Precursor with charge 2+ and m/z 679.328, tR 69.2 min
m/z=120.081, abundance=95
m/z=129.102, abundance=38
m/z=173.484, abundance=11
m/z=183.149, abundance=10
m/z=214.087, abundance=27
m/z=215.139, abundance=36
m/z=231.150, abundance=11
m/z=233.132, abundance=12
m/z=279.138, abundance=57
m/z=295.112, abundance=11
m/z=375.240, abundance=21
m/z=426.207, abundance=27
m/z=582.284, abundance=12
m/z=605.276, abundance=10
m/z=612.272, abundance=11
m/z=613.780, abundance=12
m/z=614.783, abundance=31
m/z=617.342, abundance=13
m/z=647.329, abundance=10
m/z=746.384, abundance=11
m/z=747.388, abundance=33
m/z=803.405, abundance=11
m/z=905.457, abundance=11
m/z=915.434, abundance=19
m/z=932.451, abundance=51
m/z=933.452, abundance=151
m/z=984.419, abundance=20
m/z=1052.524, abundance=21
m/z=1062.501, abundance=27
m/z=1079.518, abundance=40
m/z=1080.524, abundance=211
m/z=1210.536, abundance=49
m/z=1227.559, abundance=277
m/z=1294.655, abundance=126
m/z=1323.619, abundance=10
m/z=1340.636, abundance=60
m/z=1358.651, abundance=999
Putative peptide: KVFNQEGEFM(+15.99)L
Probability: 0.99
Modified residues: oxidation on M10
Formula: C61H92N14O19S
Calculated mass: 1356.6384 Da
Cleavages seen: 7 of 10
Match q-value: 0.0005
Measured neutral mass: 1356.641 Da
Residues whose order the peaks leave open: K1-F3, N4-Q5
Peak labels:
ion	m/z
y2	279.14
y3	426.21
y5	612.27
b3	375.24
b5	617.34
b6	746.38
b7	803.41
b8	932.45
b9	1079.52
b10²⁺	613.78
y2-CH4SO	215.14
b9-NH3	1062.50
prec-CH4SO²⁺	647.33
imm. F	120.08

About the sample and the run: organism=Homo sapiens. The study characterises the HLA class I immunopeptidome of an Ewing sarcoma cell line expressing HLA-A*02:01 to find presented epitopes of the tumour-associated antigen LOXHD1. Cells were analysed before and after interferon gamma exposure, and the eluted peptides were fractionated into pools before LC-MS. Experimental condition: run type: fraction series; strain: SK-N-MC expressing HLA-A*02:01; material: cells; health: Ewing sarcoma; treatment: untreated; extract: HLA class I peptides (bb7.2 immunoprecipitation); fraction: 8. No protease digestion was performed before the peptides were measured. Instrument | Orbitrap Fusion.